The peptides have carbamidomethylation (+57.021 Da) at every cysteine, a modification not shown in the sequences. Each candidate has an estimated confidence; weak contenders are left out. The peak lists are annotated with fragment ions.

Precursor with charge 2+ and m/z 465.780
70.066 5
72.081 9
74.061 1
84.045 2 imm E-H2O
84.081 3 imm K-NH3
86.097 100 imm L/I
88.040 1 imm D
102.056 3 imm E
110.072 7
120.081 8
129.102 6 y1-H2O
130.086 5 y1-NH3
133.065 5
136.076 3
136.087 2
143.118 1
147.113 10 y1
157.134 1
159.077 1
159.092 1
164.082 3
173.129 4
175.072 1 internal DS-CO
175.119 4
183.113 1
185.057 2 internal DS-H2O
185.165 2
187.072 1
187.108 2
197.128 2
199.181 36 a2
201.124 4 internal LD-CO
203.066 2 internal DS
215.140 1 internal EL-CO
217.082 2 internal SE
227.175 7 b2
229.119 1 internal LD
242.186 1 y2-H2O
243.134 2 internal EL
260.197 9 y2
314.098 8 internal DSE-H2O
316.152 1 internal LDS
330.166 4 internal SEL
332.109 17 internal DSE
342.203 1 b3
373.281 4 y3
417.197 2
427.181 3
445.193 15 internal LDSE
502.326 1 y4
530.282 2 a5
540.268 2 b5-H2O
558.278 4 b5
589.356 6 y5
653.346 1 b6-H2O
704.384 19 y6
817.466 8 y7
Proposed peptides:
* LLDSELIK - secure
Calculated mass: 929.5433 Da
Protein: Neuroblastoma-amplified sequence (smgl-1, P90841)
Measured neutral mass: 929.545 Da

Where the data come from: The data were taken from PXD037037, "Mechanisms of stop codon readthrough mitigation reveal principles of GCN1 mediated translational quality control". Species in the dataset: Caenorhabditis elegans and Homo sapiens. Proteins were subjected to digestion with trypsin. The peptide ions were fragmented by HCD; the mass spectrometer was Q Exactive HF.